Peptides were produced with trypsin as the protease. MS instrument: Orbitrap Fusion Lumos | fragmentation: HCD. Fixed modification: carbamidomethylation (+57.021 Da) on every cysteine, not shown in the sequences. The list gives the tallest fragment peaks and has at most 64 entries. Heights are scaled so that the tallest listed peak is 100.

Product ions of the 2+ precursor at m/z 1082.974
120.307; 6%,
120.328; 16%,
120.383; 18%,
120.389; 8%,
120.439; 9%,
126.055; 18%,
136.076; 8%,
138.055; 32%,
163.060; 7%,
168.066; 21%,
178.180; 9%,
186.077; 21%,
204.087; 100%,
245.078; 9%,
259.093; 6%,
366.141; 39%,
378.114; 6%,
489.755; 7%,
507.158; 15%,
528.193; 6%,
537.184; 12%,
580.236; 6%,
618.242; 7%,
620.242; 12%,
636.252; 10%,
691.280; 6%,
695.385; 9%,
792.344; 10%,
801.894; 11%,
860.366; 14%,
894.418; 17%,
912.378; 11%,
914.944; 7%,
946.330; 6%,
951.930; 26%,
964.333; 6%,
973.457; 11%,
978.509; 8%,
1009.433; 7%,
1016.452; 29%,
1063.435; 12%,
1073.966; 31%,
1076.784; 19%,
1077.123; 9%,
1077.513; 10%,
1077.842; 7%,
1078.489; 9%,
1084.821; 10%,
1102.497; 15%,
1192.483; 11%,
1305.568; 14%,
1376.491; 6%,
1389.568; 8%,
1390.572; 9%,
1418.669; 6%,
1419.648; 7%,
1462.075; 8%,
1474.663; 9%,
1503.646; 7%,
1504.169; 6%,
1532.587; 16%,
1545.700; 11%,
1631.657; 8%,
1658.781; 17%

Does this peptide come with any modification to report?
Negative.

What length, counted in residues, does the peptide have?
18 residues.

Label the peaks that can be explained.
* 245.08 = y2-H2O
* 378.11 = y3
* 507.16 = y4
* 618.24 = b5
* 620.24 = y5
* 691.28 = y6
* 860.37 = b7
* 894.42 = b15 2+
* 951.93 = b16 2+
* 973.46 = b8
* 1009.43 = y17 2+
* 1016.45 = b17 2+
* 1073.97 = parent-H2O 2+
* 1102.50 = b9
* 1192.48 = y10
* 1305.57 = y11
* 1418.67 = y12
* 1474.66 = b12
* 1545.70 = b13
* 1658.78 = b14

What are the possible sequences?
FPEEDEILEKDEALEDED - secure

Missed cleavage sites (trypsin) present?
1, namely after K10.

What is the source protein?
Eukaryotic translation initiation factor 2 subunit 2 (Eif2s2, Q99L45, Mus musculus), residues 133 to 150.

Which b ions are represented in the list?
b5, b7, b8, b9, b12, b13, b14, b15, b16 and b17.